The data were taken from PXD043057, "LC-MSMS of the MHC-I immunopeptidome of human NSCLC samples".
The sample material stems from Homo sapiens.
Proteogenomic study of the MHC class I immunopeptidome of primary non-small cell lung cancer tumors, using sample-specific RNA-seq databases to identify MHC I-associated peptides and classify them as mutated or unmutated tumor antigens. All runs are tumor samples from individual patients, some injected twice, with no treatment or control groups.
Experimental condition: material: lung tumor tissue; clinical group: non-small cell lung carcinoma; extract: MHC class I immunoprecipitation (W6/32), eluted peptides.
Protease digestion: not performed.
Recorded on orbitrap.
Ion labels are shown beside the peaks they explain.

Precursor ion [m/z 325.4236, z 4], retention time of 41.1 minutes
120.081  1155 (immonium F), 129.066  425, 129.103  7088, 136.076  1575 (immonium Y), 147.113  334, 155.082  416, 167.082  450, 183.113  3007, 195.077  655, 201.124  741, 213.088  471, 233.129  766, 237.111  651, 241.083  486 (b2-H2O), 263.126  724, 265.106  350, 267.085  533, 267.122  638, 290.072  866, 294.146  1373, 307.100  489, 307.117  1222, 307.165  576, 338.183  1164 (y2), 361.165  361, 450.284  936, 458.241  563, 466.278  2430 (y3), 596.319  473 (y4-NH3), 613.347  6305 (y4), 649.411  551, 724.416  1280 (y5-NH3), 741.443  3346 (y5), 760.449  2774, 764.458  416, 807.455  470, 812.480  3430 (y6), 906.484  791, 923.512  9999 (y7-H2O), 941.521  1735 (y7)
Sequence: EEVEAKFKRY (prob. 0.99)
Modified residues: none
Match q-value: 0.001
Observed mass: 1297.665 Da
Order not shown by the fragments: E1-V3, R9-Y10